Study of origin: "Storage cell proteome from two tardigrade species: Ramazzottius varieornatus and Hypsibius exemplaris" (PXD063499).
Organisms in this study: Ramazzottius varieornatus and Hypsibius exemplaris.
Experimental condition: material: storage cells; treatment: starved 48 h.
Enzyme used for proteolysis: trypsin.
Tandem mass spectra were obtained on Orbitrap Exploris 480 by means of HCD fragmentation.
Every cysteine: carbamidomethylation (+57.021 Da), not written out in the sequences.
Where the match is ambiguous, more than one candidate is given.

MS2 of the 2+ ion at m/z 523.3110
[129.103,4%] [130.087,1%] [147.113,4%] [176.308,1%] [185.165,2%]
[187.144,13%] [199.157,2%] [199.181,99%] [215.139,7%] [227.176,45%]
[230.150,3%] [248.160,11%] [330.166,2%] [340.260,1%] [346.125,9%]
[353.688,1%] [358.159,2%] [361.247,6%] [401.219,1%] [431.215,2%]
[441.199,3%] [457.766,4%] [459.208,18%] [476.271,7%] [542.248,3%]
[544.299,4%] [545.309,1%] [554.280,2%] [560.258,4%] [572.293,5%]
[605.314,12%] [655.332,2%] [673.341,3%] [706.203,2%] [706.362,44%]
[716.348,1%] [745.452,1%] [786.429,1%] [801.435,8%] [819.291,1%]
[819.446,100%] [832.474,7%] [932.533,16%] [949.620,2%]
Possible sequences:
#1 LLLTEDITK - almost certain, 99%
Modified residues: none | Molecular formula: C47H84N10O16 | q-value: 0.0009 | From protein: Myosin heavy chain, muscle (BV898_18762, A0A9X6NI36) | Protein positions: 376-384 | Protein's organism: Hypsibius exemplaris | Observed mass: 1044.607 Da
Assigned peaks:
[129.103,4%](y1-H2O) [130.087,1%](y1-NH3) [147.113,4%](y1) [176.308,1%](?) [185.165,2%](?)
[187.144,13%](internal-LT-CO) [199.157,2%](?) [199.181,99%](a2) [215.139,7%](internal-LT) [227.176,45%](b2)
[230.150,3%](y2-H2O) [248.160,11%](y2) [330.166,2%](internal-DIT) [340.260,1%](b3) [346.125,9%](internal-TED)
[353.688,1%](y6^2+) [358.159,2%](internal-EDI) [361.247,6%](y3) [401.219,1%](y7-H2O^2+) [431.215,2%](?)
[441.199,3%](?) [457.766,4%](y8-H2O^2+) [459.208,18%](internal-LTED) [476.271,7%](y4) [542.248,3%](?)
[544.299,4%](?) [545.309,1%](?) [554.280,2%](?) [560.258,4%](?) [572.293,5%](?)
[605.314,12%](y5) [655.332,2%](?) [673.341,3%](?) [706.203,2%](?) [706.362,44%](y6)
[716.348,1%](?) [745.452,1%](?) [786.429,1%](?) [801.435,8%](y7-H2O) [819.291,1%](?)
[819.446,100%](y7) [832.474,7%](?) [932.533,16%](y8) [949.620,2%](?)